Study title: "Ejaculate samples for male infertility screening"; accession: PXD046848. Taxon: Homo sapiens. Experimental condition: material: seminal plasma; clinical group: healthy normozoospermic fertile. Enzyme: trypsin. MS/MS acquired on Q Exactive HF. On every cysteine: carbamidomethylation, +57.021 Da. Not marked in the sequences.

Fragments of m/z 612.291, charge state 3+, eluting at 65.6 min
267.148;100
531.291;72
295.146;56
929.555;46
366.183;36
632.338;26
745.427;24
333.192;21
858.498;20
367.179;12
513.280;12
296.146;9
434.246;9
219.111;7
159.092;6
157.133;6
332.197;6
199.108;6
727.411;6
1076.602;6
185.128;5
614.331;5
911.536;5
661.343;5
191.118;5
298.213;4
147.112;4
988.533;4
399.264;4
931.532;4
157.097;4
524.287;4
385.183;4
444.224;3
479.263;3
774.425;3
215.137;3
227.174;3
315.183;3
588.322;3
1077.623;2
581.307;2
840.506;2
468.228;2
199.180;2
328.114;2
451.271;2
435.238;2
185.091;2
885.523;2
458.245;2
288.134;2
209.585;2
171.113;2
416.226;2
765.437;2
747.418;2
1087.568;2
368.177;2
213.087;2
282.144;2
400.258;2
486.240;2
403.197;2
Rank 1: SPDDADFVDVLHTFTR
Estimated confidence: 60%
Not ruled out: something else - 40%
Neutral mass: 1833.851 Da
Peaks accounted for:
  524.287 y4
  661.343 y5
  774.425 y6
  988.533 y8
  1087.568 y9
  185.091 b2
  157.097 a2